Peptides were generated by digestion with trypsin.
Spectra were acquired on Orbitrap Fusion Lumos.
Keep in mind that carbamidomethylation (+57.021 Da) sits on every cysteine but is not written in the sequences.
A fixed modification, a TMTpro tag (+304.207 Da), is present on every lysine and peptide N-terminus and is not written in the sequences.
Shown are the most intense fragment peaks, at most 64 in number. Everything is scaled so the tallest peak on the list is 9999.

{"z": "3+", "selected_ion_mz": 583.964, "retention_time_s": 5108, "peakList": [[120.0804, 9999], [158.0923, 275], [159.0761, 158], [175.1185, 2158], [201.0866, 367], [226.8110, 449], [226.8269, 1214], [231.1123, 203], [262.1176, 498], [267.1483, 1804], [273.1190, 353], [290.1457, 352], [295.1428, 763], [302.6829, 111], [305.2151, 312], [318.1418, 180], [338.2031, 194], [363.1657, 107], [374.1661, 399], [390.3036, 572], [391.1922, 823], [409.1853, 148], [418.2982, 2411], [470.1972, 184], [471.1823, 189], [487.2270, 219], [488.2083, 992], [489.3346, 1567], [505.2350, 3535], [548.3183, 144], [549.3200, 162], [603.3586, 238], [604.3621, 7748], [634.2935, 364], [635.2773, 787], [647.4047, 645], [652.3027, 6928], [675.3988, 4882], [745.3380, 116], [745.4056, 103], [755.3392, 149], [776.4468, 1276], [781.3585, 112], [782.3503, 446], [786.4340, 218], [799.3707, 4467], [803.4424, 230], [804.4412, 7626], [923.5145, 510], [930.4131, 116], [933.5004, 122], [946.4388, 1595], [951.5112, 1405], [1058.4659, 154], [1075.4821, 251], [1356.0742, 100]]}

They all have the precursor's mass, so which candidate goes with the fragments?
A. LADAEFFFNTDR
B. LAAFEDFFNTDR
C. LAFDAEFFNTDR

Candidate A. b and y ions with a match: 14 for A, 9 for B and 9 for C.

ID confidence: 99%
Ion assignments: 175.1185 y1, 290.1457 y2, 391.1922 y3, 505.2350 y4, 652.3027 y5, 799.3707 y6, 946.4388 y7, 1075.4821 y8, 418.2982 b1, 489.3346 b2, 604.3621 b3, 675.3988 b4, 804.4412 b5, 951.5112 b6, 158.0923 y1-NH3, 273.1190 y2-NH3, 374.1661 y3-NH3, 487.2270 y4-H2O, 488.2083 y4-NH3, 634.2935 y5-H2O, 635.2773 y5-NH3, 318.1418 y5-NH3^2, 781.3585 y6-H2O, 782.3503 y6-NH3, 786.4340 b5-H2O, 933.5004 b6-H2O, 390.3036 a1, 647.4047 a4, 776.4468 a5, 923.5145 a6, 201.0866 internal-AE, 262.1176 internal-FN, 267.1483 internal-FF-CO, 295.1428 internal-FF, 363.1657 internal-FNT, 409.1853 internal-FFN, 120.0804 immonium F, 305.2151 whole tag